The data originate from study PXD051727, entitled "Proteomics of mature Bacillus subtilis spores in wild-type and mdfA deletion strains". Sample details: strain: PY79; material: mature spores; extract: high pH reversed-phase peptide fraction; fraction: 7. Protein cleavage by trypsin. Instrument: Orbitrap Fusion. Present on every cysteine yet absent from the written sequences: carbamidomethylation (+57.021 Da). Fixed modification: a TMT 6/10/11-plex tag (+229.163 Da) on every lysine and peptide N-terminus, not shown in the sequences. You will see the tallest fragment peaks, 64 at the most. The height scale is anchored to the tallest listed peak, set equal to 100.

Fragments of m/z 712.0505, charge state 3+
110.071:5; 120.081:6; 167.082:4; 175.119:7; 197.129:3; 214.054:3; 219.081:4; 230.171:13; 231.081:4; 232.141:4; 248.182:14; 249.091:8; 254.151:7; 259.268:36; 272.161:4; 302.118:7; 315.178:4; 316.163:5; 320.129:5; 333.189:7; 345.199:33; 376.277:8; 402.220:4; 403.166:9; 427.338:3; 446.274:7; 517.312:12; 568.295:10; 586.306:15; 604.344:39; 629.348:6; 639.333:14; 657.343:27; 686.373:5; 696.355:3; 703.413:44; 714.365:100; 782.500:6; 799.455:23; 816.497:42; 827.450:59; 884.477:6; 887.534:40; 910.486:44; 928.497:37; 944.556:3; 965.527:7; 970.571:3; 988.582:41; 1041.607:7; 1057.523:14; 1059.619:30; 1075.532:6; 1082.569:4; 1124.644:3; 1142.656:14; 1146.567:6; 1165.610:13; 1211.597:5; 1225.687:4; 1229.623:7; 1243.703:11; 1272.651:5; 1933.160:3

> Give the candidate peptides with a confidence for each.
DGPSAGITM(+15.99)ATALVSALTGR - 99%

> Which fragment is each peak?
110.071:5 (?); 120.081:6 (?); 167.082:4 (?); 175.119:7 (y1); 197.129:3 (?); 214.054:3 (?); 219.081:4 (internal-M(+15.99)A); 230.171:13 (intact tag); 231.081:4 (internal-TM(+15.99)-H2O); 232.141:4 (y2); 248.182:14 (?); 249.091:8 (internal-TM(+15.99)); 254.151:7 (internal-GIT-H2O); 259.268:36 (?); 272.161:4 (internal-GIT); 302.118:7 (internal-TM(+15.99)A-H2O); 315.178:4 (y3-H2O); 316.163:5 (y3-NH3); 320.129:5 (internal-TM(+15.99)A); 333.189:7 (y3); 345.199:33 (b1); 376.277:8 (?); 402.220:4 (b2); 403.166:9 (?); 427.338:3 (?); 446.274:7 (y4); 517.312:12 (y5); 568.295:10 (b4-H2O); 586.306:15 (b4); 604.344:39 (y6); 629.348:6 (a5); 639.333:14 (b5-H2O); 657.343:27 (b5); 686.373:5 (a6); 696.355:3 (b6-H2O); 703.413:44 (y7); 714.365:100 (b6); 782.500:6 (?); 799.455:23 (a7); 816.497:42 (y8); 827.450:59 (b7); 884.477:6 (?); 887.534:40 (y9); 910.486:44 (b8-H2O); 928.497:37 (b8); 944.556:3 (?); 965.527:7 (?); 970.571:3 (y10-H2O); 988.582:41 (y10); 1041.607:7 (y11-H2O); 1057.523:14 (b9-H2O); 1059.619:30 (y11); 1075.532:6 (b9); 1082.569:4 (b10-CH4SO); 1124.644:3 (?); 1142.656:14 (y12-CH4SO); 1146.567:6 (b10); 1165.610:13 (?); 1211.597:5 (?); 1225.687:4 (?); 1229.623:7 (?); 1243.703:11 (y13-CH4SO); 1272.651:5 (?); 1933.160:3 (?)

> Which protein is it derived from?
Lon protease 1 (lon1, P37945), residues 674 to 693.